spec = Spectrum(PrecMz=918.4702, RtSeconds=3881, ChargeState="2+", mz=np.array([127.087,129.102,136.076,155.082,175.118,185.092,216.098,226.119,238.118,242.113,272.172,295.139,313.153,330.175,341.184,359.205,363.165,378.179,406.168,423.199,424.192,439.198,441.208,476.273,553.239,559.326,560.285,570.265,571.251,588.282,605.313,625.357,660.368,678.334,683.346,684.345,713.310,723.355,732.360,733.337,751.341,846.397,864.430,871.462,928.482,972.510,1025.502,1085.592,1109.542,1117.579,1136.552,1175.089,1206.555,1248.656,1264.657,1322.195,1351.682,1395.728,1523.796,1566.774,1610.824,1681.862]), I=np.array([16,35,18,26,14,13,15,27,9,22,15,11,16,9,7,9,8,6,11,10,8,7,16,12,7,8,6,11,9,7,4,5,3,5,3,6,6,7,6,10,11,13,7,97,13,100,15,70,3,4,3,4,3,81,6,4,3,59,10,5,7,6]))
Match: GPASQFYITPNTSLSPR
Conf.: 99%
Modified residues: none | Formula: C82H126N22O26 | Calculated mass: 1834.9214 Da | Precursor error: +2.4 ppm | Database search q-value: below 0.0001 | From protein: YLP motif-containing protein 1 (Ylpm1, D3YWX2) | Position in protein: 810-826 | Species: Mus musculus | Neutral mass: 1834.926 Da | Stretches of unproven order: G1-P2, P10-N11, S13-L14
Peaks accounted for: 127.087 (a2), 136.076 (immonium Y), 155.082 (b2), 175.118 (y1), 185.092 (int. SP), 216.098 (int. SQ), 226.119 (b3), 272.172 (y2), 295.139 (b4-H2O), 313.153 (b4), 359.205 (y3), 363.165 (int. SQF), 423.199 (b5-H2O), 439.198 (int. QFY), 441.208 (b5), 559.326 (y5), 560.285 (a6), 570.265 (b6-H2O), 571.251 (b6-NH3), 588.282 (b6), 660.368 (y6), 733.337 (b7-H2O), 751.341 (b7), 864.430 (b8), 871.462 (y8), 972.510 (y9), 1085.592 (y10), 1248.656 (y11), 1395.728 (y12), 1523.796 (y13), 1610.824 (y14), 1681.862 (y15)

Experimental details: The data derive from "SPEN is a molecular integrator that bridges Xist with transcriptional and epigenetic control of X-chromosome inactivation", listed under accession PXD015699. Sample organism: Mus musculus. Recorded for this sample: material: nuclear extract; extract: GFP-trap immunoprecipitate. Enzyme used for proteolysis: trypsin. Run on Q Exactive HF-X, fragmented with HCD.